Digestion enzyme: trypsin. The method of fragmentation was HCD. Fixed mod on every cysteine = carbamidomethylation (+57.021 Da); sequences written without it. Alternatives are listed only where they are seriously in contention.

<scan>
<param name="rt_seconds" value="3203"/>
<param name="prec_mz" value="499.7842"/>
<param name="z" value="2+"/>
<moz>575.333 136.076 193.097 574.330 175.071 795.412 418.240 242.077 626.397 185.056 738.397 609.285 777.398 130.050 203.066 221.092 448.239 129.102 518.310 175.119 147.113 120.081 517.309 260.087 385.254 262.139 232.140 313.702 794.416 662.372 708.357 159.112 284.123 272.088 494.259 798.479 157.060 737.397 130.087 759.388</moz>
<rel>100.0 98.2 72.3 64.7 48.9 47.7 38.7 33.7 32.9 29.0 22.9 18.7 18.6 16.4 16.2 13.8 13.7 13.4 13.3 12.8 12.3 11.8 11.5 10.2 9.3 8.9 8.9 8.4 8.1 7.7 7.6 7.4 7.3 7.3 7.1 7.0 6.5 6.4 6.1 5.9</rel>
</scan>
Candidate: EATAPLIQR - fairly confident, 90%
Modifications: none | Precursor mass error: -1.8 ppm | Intensity explained: 8% | Bonds covered: 3 of 8 | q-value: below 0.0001 | Order not shown by the fragments: E1-A2, T3-A4, P5-Q8
Ions assigned: 175.119 [y1] | 284.123 [b3-H2O] | 313.702 [y5^2] | 626.397 [y5] | 798.479 [y7]